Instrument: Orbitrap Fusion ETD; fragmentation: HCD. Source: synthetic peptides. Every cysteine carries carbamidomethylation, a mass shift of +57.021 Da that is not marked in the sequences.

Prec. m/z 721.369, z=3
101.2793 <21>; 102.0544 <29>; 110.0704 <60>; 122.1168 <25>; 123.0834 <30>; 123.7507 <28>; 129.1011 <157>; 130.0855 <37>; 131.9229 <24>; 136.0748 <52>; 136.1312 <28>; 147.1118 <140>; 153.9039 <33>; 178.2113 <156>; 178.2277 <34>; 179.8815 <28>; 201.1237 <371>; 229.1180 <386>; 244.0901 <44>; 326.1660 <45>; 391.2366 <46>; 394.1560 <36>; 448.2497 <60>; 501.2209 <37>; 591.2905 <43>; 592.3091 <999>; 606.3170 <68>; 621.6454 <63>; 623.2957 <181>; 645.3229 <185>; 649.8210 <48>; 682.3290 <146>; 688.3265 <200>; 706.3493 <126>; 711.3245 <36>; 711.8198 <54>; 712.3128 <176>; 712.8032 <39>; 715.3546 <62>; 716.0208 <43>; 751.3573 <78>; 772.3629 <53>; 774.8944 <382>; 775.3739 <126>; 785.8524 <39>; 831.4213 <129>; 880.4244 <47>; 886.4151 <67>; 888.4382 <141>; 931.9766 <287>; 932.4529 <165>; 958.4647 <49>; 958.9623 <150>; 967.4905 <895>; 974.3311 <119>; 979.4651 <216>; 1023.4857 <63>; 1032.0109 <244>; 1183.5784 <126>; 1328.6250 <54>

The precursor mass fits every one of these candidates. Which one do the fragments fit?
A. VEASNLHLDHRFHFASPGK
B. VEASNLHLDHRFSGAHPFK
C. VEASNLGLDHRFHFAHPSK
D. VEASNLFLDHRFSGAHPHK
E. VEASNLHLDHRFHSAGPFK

VEASNLHLDHRFHSAGPFK (E). In terms of matched b and y ions, the counts are 16 for A, 17 for B, 9 for C, 11 for D and 19 for E.

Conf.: high
Peak identities:
* 102.0544 = imm(E)
* 110.0704 = imm(H)
* 129.1011 = y1-H2O+
* 130.0855 = y1-NH3+
* 147.1118 = y1+
* 201.1237 = a2+
* 229.1180 = b2+
* 391.2366 = y3+
* 448.2497 = y4+
* 501.2209 = b5+
* 592.3091 = y10++
* 606.3170 = y6+
* 621.6454 = y16+++
* 645.3229 = y17+++
* 649.8210 = y11++
* 688.3265 = y18+++
* 706.3493 = y12++
* 715.3546 = prec-H2O+++
* 751.3573 = b7+
* 774.8944 = y13++
* 831.4213 = y14++
* 886.4151 = b16++
* 888.4382 = y15++
* 931.9766 = y16++
* 958.4647 = y17-H2O++
* 958.9623 = y17-NH3++
* 967.4905 = y17++
* 979.4651 = b9+
* 1023.4857 = y18-NH3++
* 1032.0109 = y18++
* 1183.5784 = y10+